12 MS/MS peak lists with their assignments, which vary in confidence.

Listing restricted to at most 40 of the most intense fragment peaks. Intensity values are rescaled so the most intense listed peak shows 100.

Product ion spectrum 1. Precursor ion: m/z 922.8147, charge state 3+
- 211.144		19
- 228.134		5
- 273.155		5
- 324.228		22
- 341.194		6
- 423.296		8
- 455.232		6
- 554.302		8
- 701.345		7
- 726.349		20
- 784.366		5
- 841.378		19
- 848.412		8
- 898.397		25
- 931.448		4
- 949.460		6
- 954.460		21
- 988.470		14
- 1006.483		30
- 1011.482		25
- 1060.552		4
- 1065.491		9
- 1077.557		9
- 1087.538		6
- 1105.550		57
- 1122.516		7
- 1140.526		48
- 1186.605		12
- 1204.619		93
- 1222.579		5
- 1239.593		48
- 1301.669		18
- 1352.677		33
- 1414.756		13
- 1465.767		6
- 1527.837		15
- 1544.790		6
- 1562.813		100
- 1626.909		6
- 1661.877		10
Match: unknown

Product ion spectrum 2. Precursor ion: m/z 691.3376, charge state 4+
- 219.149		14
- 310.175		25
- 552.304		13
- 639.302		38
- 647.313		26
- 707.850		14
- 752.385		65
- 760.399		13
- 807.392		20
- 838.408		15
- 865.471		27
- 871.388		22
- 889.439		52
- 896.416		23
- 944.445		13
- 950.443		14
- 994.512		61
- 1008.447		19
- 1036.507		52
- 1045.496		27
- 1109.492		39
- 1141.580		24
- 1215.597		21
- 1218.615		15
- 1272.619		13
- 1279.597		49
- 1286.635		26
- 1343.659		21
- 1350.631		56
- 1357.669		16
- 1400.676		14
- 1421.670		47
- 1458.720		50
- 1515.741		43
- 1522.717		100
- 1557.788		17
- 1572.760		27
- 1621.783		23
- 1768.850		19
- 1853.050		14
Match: YC[+57.0215]EKLKTIC[+57.0215]DAFPLYNLNWEGK
Match probability: 0.30
Not ruled out: QSTKIKTTC[+57.0215]SYC[+57.0215]GVGC[+57.0215]GIIVTNDAK via the M+1 peak (0.20)
Another sequence also explains some of the peaks.
Peak assignments, assuming the first:
b10-H2O 2+: 647.313
b19 2+: 1215.597

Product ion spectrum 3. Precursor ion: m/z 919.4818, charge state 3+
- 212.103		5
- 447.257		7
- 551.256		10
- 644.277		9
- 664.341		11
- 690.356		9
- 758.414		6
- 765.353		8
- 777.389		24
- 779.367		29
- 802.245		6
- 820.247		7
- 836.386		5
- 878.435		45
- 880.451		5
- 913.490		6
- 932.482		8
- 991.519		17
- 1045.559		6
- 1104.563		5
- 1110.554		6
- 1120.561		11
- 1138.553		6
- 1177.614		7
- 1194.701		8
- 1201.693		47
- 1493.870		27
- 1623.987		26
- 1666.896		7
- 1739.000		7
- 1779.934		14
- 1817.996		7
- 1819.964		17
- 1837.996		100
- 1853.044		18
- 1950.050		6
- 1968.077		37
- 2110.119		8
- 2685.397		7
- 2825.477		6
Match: ELGLAK[+114.0317]NENPIQGSFIIEELTDLV
Match probability: 0.40
Peak assignments:
y4: 447.257
b16 2+: 913.490

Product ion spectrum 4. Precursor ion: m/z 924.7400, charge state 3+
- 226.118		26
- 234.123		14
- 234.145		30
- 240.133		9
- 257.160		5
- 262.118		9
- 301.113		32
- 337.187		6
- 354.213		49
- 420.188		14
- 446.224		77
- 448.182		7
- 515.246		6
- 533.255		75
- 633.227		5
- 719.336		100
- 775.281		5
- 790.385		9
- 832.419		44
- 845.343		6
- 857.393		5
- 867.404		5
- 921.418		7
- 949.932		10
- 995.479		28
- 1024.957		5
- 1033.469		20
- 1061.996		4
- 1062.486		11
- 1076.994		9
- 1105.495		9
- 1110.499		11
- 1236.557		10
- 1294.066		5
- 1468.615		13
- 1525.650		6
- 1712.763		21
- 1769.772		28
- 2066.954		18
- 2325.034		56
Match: ENFDSPQK[+114.0429]PFGGDEDYIWSPDSK
Match probability: 0.90
Peak assignments:
internal PQ: 226.118
internal NF-CO: 234.123
y2: 234.145
internal NF: 262.118
y4: 446.224
y5-H2O: 515.246
y5: 533.255
y6: 719.336
y7: 832.419
y8: 995.479
y17-NH3 2+: 1033.469
y9: 1110.499
y13: 1468.615
y15: 1712.763

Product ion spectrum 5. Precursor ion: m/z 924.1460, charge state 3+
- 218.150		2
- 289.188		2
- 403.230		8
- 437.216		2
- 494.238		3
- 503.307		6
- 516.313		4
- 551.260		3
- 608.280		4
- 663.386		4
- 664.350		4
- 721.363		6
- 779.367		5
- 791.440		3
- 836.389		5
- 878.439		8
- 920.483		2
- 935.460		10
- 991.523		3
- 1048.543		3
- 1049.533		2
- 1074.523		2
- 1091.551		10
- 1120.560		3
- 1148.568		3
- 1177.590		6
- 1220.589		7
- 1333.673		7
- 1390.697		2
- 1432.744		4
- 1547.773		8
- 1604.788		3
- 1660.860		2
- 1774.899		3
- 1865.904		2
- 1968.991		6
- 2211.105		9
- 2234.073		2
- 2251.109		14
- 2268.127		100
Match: VSGYIINDDSKQPLPNVNIINTNK[+114.0317]
Match probability: 0.40
Peak assignments:
y12-H2O: 1432.744
y19-NH3: 2234.073
y19: 2251.109

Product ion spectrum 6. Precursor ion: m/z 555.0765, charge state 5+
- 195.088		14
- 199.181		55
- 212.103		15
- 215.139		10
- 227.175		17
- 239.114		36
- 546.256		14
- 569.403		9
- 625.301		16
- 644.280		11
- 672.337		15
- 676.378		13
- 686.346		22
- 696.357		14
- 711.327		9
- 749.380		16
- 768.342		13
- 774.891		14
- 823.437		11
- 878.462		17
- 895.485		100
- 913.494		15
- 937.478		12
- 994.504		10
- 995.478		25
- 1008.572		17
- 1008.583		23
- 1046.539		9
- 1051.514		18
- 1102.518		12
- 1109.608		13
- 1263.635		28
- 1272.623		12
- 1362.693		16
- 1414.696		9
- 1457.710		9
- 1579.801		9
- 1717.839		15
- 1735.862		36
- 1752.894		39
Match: PNKIGILGFSAGGHLASTASTHYDDK[+114.0317]
Match probability: 0.40
Peak assignments:
b2: 212.103

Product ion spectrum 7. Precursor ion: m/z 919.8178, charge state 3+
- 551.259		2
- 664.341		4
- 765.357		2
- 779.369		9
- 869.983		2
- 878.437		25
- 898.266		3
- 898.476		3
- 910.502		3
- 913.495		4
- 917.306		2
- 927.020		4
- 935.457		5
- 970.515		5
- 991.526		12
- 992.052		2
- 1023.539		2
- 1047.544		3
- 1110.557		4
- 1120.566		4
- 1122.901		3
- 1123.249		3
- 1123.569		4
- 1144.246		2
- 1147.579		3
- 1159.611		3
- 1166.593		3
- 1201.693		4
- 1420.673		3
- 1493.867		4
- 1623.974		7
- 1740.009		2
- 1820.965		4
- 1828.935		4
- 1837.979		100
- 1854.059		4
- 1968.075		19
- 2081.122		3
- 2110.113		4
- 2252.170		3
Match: ANGQTVLAEGEK[+114.0317]INQVLPLEGFSTK
Match probability: 0.20
Not ruled out: ANGQTVLAEGEKINQVLPLEGFSTK[+114.0317] (0.15)
Same sequence; the site is what is uncertain.
Peak assignments, assuming the first:
y8: 878.437
y9: 991.526
y11-NH3: 1201.693

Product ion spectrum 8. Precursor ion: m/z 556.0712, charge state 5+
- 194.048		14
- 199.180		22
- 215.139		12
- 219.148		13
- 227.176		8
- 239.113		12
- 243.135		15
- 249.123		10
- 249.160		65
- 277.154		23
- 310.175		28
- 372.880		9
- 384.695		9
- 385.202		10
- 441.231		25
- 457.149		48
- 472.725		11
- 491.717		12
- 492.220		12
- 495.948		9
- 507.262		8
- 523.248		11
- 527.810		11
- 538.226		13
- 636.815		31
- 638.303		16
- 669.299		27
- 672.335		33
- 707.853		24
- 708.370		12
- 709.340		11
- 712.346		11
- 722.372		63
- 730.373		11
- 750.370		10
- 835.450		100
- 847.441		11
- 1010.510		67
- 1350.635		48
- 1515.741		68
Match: no reliable match

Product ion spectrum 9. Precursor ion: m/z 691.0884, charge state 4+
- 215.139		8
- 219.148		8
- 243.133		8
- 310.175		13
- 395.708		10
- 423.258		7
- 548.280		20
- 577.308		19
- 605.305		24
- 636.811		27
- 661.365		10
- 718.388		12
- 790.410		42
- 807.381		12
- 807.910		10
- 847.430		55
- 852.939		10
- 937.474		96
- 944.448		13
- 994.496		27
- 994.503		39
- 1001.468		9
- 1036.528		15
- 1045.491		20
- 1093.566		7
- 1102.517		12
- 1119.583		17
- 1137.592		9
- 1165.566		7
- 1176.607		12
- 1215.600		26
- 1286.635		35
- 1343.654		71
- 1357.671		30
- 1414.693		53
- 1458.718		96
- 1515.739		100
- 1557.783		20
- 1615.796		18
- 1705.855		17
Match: DSAK[+114.0429]DSGIIGHFGLGFYSAFMVAEK
Match probability: 0.30
Not ruled out: QSTKIKTTC[+57.0215]SYC[+57.0215]GVGC[+57.0215]GIIVTNDAK (0.15); DSAKDSGIIGHFGLGFYSAFMVAEK[+114.0429] (0.10)
Peak assignments, assuming the first:
y5: 577.308
y17 2+: 937.474
b9: 1001.468
y9: 1045.491

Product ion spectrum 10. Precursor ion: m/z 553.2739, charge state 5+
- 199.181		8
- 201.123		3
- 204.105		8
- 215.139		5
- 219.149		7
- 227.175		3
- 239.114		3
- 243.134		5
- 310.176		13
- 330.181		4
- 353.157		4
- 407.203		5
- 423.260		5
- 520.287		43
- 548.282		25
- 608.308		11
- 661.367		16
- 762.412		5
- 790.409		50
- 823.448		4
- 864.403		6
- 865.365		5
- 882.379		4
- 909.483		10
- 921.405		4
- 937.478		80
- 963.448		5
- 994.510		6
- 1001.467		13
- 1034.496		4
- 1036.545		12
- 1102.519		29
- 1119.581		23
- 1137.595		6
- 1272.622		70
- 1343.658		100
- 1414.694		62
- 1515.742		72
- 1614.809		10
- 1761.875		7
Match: K[+114.0317]FATPIFDGASLDEINALTDEANVP
Match probability: 0.40
Not ruled out: QSTKIKTTC[+57.0215]SYC[+57.0215]GVGC[+57.0215]GIIVTNDAK via the M+1 peak (0.05)
Another sequence also explains some of the peaks.
Peak assignments, assuming the first:
y2: 215.139
b5 2+: 330.181
b8: 1034.496

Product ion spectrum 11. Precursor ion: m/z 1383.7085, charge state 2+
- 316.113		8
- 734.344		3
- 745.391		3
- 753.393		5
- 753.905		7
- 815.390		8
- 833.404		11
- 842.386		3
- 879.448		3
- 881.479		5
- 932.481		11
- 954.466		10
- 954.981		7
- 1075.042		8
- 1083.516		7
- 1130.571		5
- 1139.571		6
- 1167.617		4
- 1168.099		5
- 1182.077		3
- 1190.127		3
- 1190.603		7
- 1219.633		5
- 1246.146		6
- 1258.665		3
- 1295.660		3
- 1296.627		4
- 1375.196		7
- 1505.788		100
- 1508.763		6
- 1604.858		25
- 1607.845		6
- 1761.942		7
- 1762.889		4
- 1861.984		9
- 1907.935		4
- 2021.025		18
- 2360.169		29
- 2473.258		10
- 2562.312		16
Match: SK[+114.0317]GEELFTGVVPILVELDGDVNGHK
Match probability: 0.40
Peak assignments:
internal GEE: 316.113
y14 2+: 753.393
y14 2+ iso1: 753.905
y9: 954.466
b17-NH3 2+: 954.981
y10: 1083.516
y22-NH3 2+: 1182.077
y22 2+: 1190.603
y12: 1295.660
p-NH3 2+: 1375.196
y14: 1505.788
y15: 1604.858
y18: 1861.984

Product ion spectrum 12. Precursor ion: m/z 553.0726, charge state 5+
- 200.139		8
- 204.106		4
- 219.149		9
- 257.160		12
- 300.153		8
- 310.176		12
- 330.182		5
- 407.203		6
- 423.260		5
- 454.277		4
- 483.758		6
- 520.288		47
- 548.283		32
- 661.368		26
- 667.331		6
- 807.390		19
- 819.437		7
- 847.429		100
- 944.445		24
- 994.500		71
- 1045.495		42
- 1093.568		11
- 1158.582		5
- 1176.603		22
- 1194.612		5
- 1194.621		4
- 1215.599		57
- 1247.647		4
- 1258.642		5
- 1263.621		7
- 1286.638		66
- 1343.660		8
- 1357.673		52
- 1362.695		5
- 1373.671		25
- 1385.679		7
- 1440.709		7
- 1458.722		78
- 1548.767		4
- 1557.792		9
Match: no reliable match

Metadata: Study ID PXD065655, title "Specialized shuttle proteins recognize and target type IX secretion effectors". The analysed material came from Flavobacterium johnsoniae. Recorded for this sample: strain: CJ1827 (streptomycin-resistant derivative of ATCC 17061); material: cell lysate; medium: Casitone Yeast Extract (CYE); extract: anti-GFP co-immunoprecipitation after DSSO cross-linking. Cleaved with trypsin. The peptides were measured on Q Exactive Plus. The peak lists were processed by MaxQuant, which moves fragments of known charge to their 1+ m/z.